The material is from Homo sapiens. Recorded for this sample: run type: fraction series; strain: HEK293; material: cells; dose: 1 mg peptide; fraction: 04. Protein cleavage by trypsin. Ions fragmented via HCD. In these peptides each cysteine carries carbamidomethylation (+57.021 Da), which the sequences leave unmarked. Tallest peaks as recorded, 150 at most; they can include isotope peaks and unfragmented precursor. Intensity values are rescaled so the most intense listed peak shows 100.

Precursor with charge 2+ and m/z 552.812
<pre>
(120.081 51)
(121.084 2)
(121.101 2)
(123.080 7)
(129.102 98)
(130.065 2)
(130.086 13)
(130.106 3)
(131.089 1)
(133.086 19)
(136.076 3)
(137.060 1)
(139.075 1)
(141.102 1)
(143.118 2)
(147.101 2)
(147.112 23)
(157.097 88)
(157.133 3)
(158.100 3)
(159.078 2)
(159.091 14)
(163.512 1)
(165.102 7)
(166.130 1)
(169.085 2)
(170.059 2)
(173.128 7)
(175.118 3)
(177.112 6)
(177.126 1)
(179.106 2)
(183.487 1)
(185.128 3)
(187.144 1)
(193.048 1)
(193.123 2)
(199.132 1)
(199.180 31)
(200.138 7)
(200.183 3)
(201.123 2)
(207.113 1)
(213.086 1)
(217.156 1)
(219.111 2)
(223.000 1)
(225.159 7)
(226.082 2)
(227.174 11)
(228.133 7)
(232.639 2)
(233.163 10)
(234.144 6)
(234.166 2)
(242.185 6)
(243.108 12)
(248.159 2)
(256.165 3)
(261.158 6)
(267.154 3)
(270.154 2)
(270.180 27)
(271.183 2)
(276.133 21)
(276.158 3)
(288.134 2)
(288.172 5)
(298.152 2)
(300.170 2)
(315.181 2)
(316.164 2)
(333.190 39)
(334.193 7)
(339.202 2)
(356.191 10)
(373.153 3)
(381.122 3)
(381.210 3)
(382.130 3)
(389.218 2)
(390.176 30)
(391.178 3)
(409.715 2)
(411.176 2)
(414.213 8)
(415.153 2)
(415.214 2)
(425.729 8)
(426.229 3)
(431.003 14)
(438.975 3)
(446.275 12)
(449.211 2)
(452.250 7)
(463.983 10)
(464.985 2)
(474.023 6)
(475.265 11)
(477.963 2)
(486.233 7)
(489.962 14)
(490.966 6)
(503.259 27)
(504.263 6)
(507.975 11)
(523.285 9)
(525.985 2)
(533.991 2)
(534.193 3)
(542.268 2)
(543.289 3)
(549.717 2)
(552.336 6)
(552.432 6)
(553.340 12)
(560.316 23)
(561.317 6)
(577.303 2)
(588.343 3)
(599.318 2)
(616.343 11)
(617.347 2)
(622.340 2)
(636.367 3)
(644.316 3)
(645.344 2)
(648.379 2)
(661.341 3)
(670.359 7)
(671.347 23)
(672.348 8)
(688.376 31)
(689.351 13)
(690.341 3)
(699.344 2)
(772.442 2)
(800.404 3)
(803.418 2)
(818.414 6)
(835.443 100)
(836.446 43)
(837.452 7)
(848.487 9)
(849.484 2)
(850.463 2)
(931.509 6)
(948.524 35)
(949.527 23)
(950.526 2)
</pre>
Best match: (carb)-LLFQNLWK (99%)
Mods: carbamylation on the N-terminus
Elemental formula: C54H81N13O12
Calculated mass: 1103.6128 Da
Bond coverage: 7 of 7
Protein: Eukaryotic translation initiation factor 4E type 2 (EIF4E2, O60573)
Taxon: Homo sapiens
Neutral mass: 1103.609 Da
Residues whose order the peaks leave open: none
Fragment ions:
F immonium: 120.081
F immonium isotope: 121.084
a1: 129.102
y1-NH3: 130.086
a1 isotope: 130.106
y1-NH3 isotope: 131.089
y1: 147.112
b1: 157.097
b1 isotope: 158.100
W immonium: 159.091
internal NL-CO: 200.138
internal NL: 228.133
internal LF-CO: 233.163
internal LF-CO isotope: 234.166
a2: 242.185
internal QN: 243.108
internal LF: 261.158
b2: 270.180
b2 isotope: 271.183
internal FQ: 276.133
internal LW: 300.170
y2-H2O: 315.181
y2-NH3: 316.164
y2: 333.190
y2 isotope: 334.193
internal QNL: 356.191
internal LFQ: 389.218
internal FQN: 390.176
internal FQN isotope: 391.178
y6-NH3^2+: 409.715
internal NLW: 414.213
internal NLW isotope: 415.214
y3: 446.275
internal LFQN: 503.259
internal LFQN isotope: 504.263
internal QNLW: 542.268
y4-NH3: 543.289
y4: 560.316
y4 isotope: 561.317
y5-NH3: 671.347
y5-NH3 isotope: 672.348
y5: 688.376
y6-NH3: 818.414
y6: 835.443
y6 isotope: 836.446
y6 2nd isotope: 837.452
y7-NH3: 931.509
y7: 948.524
y7 isotope: 949.527
y7 2nd isotope: 950.526